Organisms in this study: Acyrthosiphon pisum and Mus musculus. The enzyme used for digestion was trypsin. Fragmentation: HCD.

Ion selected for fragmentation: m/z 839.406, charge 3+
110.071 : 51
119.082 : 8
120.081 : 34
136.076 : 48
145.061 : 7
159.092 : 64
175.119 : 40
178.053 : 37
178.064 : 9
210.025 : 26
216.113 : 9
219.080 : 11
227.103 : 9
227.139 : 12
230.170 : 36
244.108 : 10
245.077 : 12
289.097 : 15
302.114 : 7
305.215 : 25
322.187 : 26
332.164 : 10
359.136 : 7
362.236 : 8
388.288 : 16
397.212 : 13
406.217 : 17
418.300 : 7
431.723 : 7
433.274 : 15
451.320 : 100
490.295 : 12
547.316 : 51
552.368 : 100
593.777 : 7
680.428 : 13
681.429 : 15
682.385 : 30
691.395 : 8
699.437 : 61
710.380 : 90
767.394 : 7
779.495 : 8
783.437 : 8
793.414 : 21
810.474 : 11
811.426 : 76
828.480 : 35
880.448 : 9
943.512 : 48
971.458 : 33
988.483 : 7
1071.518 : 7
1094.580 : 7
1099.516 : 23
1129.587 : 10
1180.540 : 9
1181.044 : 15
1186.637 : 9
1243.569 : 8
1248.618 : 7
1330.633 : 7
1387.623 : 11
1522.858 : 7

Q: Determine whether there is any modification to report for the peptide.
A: Yes. Modification entry: a TMTpro tag on the N-terminus, carbamidomethylation on C7 and a TMTpro tag on K18.

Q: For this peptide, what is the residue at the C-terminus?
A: Lysine (K)

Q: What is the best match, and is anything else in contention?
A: {"[+304.2071]-GAGGYTC[+57.0215]QSGSGWDEFTK[+304.2071]": 0.99}

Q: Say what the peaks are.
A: 120.08 = F immonium; 136.08 = Y immonium; 145.06 = SG internal; 159.09 = W immonium; 216.11 = GW-CO internal; 244.11 = GW internal; 245.08 = DE internal; 289.10 = C[+57.0215]Q internal; 302.11 = WD internal; 305.22 = tag ion; 359.14 = GWD internal; 362.24 = b1; 433.27 = b2; 451.32 = y1; 490.30 = b3; 547.32 = b4; 552.37 = y2; 681.43 = y3-H2O; 682.39 = a5; 699.44 = y3; 710.38 = b5; 783.44 = a6; 793.41 = b6-H2O; 810.47 = y4-H2O; 811.43 = b6; 828.48 = y4; 943.51 = y5; 971.46 = b7; 1071.52 = a8; 1099.52 = b8; 1129.59 = y6; 1243.57 = b10; 1387.62 = b12

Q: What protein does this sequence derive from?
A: Desmoplakin (Dsp, E9Q557, Mus musculus), residues 180 to 197.